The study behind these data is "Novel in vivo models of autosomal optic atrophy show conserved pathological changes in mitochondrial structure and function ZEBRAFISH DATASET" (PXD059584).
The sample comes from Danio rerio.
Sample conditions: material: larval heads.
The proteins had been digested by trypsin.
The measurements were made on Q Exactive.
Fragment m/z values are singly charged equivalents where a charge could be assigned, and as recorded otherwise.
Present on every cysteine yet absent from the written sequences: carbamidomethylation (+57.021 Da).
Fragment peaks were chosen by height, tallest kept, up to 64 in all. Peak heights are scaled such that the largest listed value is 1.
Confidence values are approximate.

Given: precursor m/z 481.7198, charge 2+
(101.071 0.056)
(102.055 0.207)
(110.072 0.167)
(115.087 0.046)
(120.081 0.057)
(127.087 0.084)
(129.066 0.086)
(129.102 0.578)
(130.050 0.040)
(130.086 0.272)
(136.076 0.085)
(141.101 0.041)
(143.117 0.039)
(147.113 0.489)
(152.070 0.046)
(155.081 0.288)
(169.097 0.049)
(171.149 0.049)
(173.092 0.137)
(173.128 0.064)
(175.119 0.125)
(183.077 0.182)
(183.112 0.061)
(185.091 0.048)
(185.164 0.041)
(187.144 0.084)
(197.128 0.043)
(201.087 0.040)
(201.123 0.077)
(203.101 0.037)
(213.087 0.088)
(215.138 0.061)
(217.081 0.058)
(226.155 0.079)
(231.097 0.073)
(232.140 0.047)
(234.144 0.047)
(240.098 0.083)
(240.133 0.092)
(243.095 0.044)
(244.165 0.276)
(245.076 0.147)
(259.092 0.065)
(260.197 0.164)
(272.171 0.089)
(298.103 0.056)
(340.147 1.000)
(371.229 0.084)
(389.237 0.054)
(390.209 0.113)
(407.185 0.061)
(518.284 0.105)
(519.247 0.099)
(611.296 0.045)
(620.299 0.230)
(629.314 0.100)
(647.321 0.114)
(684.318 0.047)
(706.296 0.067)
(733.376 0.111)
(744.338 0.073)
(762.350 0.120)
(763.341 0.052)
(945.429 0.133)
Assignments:
147.11 y1 +K
260.20 y2 +L
389.24 y3 +E
518.28 y4 +E
647.32 y5 +E
762.35 y6 +D
201.09 b2 +EA
129.10 y1-H2O
130.09 y1-NH3
371.23 y3-H2O
629.31 y5-H2O
744.34 y6-H2O
183.08 b2-H2O
298.10 b3-H2O
102.06 a1
173.09 a2
Potential peptides:
1. EADEEELK | 0.99
PTMs: none | Formula: C39H63N9O19 | Matched intensity: 36% | Bond coverage: 6 of 7 | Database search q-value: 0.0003 | Neutral mass: 961.425 Da | Residues the ladder does not order: E1-A2